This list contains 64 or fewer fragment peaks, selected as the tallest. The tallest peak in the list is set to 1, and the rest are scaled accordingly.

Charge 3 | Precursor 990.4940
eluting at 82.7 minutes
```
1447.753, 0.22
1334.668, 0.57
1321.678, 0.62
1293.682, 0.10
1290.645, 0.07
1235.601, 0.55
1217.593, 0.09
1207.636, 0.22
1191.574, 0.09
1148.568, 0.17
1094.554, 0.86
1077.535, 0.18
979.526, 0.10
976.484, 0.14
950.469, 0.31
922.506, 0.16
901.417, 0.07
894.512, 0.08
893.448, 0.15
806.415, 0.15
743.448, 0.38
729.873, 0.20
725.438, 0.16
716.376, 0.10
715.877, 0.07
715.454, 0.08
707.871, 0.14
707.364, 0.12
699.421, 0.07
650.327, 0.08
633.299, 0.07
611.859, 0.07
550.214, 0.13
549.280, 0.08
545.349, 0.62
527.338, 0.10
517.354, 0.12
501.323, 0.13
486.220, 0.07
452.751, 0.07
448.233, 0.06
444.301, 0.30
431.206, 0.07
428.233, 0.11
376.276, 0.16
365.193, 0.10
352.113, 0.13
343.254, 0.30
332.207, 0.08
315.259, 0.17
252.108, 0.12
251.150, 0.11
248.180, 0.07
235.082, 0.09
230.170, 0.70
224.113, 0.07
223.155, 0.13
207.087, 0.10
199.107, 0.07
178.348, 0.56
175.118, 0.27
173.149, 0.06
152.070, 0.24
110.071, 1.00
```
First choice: none found
Precursor neutral mass: 2968.460 Da

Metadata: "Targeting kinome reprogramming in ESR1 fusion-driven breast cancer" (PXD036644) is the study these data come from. The study covers Homo sapiens and Mus musculus. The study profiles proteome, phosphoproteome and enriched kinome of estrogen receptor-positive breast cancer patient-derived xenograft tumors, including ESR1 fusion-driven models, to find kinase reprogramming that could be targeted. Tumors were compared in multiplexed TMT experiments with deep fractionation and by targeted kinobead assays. Experimental condition: material: patient-derived xenograft tumor; clinical group: ER-positive breast cancer; fraction: 05. Protease used: trypsin. Spectra were acquired by HCD fragmentation; the instrument was LTQ Orbitrap.